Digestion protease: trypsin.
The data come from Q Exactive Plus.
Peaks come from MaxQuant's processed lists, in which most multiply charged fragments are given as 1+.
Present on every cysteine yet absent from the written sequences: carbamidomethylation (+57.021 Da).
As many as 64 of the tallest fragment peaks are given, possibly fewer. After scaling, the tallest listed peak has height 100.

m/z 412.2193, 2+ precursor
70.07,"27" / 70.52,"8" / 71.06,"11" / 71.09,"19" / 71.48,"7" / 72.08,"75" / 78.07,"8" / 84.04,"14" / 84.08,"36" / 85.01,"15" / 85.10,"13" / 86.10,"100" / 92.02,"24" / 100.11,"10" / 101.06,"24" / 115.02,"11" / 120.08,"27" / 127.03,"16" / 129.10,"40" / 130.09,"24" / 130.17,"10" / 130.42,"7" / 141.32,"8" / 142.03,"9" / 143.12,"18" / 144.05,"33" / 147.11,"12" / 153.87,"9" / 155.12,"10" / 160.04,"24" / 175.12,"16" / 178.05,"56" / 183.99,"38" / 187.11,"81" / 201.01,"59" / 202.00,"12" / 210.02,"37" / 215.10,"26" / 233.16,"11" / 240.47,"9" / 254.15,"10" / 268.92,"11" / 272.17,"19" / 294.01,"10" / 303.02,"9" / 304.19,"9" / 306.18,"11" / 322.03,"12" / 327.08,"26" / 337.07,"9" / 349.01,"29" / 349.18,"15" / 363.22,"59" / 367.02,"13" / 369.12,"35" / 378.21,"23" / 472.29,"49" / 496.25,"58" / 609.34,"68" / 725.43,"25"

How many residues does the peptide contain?
7 residues long.

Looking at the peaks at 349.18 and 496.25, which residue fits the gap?
Spacing 147.07 -> phenylalanine (F), residue mass 147.07.

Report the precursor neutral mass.
822.424 Da, i.e. (m/z − 1.00728) × 2.

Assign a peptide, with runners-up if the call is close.
DVIFSSR
Confidence: good

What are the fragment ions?
72.08 -> Imm-V; 86.10 -> Imm-L/I; 120.08 -> Imm-F; 175.12 -> y1; 187.11 -> a2; 215.10 -> b2; 349.18 -> y3; 496.25 -> y4; 609.34 -> y5

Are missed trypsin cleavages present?
No missed sites.

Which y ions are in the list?
y1, y3, y4 and y5.

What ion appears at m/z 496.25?
At m/z 496.25 the ion is y4, which denotes the last 4 residues (FSSR), charge 1+.

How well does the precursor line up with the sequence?
Error +0.6 ppm vs. calculated m/z 412.2191.